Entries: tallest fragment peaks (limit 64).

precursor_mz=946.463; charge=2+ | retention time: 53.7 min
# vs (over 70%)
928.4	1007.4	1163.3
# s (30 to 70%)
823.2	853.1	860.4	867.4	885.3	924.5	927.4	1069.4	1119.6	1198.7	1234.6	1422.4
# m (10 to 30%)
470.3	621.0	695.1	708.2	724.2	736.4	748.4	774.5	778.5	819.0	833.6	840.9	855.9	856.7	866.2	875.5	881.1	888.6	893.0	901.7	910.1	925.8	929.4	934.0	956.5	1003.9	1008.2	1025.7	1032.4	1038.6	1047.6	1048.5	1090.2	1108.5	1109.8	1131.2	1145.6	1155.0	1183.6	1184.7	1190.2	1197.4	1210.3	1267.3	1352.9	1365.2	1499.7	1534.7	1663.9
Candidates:
  VVGDVGMAGVAIDSVEDMK, confident, 99%
Mods: none; Molecular formula: C79H134N20O29S2; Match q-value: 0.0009; Measured neutral mass: 1890.911 Da; Residues the ladder does not order: V1-G3, D4-V5, G6-M7, G9-V10, V15-E16, D17-K19
Peaks accounted for: y9 (1007.4); y11 (1163.3); y7 (823.2); y12 (1234.6); b10 (885.3); b12 (1069.4); y14 (1422.4); y6 (708.2); y5 (621.0); y16^2+ (819.0); b16 (1499.7); b11 (956.5); b5 (470.3)

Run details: Experimental condition: organism: Thraustochytrium sp; strain: ATCC 26185; material: cells; treatment: NaCl 0 g/L. The protein sample was treated with trypsin for digestion. The fragments were produced by CID. MS2 resolution: low (0.5 m/z tolerance).